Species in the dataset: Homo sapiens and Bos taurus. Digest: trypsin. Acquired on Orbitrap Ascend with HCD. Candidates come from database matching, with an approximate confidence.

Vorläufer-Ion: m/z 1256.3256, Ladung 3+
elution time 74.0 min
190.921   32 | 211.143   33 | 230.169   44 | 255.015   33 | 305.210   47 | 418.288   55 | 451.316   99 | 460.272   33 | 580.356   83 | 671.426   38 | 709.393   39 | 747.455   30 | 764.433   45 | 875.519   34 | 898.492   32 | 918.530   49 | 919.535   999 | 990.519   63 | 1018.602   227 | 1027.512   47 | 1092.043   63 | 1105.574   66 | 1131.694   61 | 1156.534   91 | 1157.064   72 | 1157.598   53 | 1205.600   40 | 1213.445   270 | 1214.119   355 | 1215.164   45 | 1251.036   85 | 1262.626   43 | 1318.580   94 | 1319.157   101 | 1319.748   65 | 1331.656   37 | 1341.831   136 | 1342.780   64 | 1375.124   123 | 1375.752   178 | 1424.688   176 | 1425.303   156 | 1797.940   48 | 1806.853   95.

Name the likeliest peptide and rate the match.
(tmtpro)-LTEVQDDK(tmtpro)EEEEEENPLLVPLEEK(tmtpro)
Estimated confidence: confident, 99%

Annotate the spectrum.
211.143 → internal-PL
451.316 → y1
460.272 → y5(2+)
580.356 → y2
671.426 → y9(2+)
709.393 → y3
747.455 → b4
875.519 → b5
898.492 → b10(2+)
919.535 → y5
1018.602 → y6
1027.512 → b12(2+)
1092.043 → b13(2+)
1105.574 → b7
1131.694 → y7
1341.831 → y9

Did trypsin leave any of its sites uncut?
1, after K8.

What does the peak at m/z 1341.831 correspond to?
The annotation at m/z 1341.831 is y9, which stands for the last 9 residues (PLLVPLEEK), charge 1+.